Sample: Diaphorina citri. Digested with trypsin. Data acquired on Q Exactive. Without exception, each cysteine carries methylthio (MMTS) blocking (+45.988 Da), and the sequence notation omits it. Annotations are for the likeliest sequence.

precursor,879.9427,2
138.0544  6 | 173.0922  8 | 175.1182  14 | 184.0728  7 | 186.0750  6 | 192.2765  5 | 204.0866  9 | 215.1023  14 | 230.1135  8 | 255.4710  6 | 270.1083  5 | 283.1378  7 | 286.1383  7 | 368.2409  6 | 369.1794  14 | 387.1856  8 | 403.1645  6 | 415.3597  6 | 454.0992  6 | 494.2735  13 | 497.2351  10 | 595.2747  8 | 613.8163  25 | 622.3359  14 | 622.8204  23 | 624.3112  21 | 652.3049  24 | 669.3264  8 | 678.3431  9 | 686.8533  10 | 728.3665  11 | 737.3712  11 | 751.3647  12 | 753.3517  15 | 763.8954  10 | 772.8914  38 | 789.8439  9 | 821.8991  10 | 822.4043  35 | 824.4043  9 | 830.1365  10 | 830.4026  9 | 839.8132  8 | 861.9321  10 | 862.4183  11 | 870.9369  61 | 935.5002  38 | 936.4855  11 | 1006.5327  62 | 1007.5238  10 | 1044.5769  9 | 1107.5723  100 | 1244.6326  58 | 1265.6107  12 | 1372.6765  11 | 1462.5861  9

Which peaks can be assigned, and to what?
y1 175.1182 | y4 494.2735 | y5 622.3359 | y6 751.3647 | y7 822.4043 | y8 935.5002 | y9 1006.5327 | y10 1107.5723 | y11 1244.6326 | y11++ 622.8204 | y12 1372.6765 | y12++ 686.8533 | y13++ 737.3712 | y14++ 772.8914 | y15++ 830.4026 | b2 215.1023 | b3 286.1383 | b4 387.1856 | b6 652.3049 | b7 753.3517 | b12 1265.6107 | y11-H2O++ 613.8163 | y12-NH3++ 678.3431 | y13-H2O++ 728.3665 | y14-H2O++ 763.8954 | y15-NH3++ 821.8991 | b4-H2O 369.1794 | b5-H2O 497.2351 | b12-H2O++ 624.3112 | precursor-H2O++ 870.9369 | int(AT) 173.0922 | int(TQ) 230.1135

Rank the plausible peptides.
VDATQHTALAEQYGVR, 0.99

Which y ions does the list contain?
y1, y4, y5, y6, y7, y8, y9, y10, y11, y12, y13, y14 and y15.